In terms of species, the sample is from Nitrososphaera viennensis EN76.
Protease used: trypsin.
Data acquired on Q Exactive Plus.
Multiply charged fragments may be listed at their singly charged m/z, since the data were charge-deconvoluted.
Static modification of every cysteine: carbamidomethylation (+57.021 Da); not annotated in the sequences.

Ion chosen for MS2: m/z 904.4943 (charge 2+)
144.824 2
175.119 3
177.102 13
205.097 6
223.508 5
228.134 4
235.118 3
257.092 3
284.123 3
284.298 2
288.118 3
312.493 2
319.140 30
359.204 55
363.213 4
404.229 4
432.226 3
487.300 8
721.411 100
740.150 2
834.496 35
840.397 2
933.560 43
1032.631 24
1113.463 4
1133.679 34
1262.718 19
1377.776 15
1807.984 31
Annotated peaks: 175.12 -> y1, 177.10 -> a2, 205.10 -> b2, 228.13 -> internal NL, 235.12 -> internal PH, 319.14 -> b3, 359.20 -> y3, 363.21 -> internal PHK, 404.23 -> a4, 432.23 -> b4, 487.30 -> y4, 721.41 -> y6, 834.50 -> y7, 933.56 -> y8, 1032.63 -> y9, 1133.68 -> y10, 1262.72 -> y11, 1807.98 -> precursor
Interpretation: GFNLNETVVLPHKPSR (confidence 99%)
Chemical formula: C81H130N24O23
Cleavages seen: 12 of 15
Organism: Nitrososphaera viennensis
Order taken from the database: G1-F2, P11-H12, P14-S15